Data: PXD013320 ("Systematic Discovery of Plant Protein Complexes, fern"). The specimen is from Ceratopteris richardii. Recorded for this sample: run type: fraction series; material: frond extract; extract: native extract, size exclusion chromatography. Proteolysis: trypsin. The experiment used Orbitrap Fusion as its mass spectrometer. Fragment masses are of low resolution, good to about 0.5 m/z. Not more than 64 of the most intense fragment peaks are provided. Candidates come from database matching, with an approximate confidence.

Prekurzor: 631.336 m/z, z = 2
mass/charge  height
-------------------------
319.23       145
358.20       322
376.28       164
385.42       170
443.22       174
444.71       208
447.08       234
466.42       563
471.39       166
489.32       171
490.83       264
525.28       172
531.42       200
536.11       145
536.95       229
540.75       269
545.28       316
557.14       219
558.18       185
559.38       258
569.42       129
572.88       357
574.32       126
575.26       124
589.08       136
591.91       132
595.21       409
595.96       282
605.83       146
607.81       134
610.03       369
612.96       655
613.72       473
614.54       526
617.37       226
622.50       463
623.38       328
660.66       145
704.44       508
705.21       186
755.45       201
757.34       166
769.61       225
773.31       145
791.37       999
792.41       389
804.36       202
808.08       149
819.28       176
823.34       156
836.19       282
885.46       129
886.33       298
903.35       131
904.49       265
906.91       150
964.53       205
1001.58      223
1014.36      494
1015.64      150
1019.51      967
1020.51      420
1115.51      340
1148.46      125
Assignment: IEDLSSQLQTK
Probability: 0.99
Could also be: none in contention
Mods: none; Molecular formula: C53H92N14O21; Calculated mass: 1260.6561 Da; Backbone bonds with an ion: 10 of 10; Observed mass: 1260.657 Da
Fragment assignments:
  358.20 b3
  376.28 y3
  443.22 a4
  489.32 y4
  617.37 y5
  622.50 precursor-18^2
  704.44 y6
  773.31 b7
  791.37 y7
  792.41 y7 isotope
  886.33 b8
  904.49 y8
  1014.36 b9
  1019.51 y9
  1020.51 y9 isotope
  1115.51 b10
  1148.46 y10